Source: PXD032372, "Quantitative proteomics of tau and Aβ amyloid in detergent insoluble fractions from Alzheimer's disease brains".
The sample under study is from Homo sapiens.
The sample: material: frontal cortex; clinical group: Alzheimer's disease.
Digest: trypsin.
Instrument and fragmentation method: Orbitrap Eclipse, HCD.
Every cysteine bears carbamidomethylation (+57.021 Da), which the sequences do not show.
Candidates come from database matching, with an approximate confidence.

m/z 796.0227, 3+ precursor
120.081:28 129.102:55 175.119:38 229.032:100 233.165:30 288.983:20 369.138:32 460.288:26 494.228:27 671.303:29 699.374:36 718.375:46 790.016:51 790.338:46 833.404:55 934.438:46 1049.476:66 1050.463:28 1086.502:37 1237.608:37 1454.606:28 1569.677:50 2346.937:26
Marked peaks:
120.081 immonium F
175.119 y1
460.288 y4
671.303 b7-H2O
718.375 y6
790.016 p-H2O+++
790.338 p-NH3+++
833.404 y7
934.438 y8
1049.476 y9
1569.677 y13
Top candidate: QSTSADVKDFEEDTDEEATLR (confidence 90%)
Modified residues: none
Formula: C97H152N26O44
Calculated mass: 2385.0456 Da
Cleavages seen: 7 of 20
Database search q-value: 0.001
Protein match: Polyadenylate-binding protein 1-like 2 (PABPC1L2A, Q5JQF8)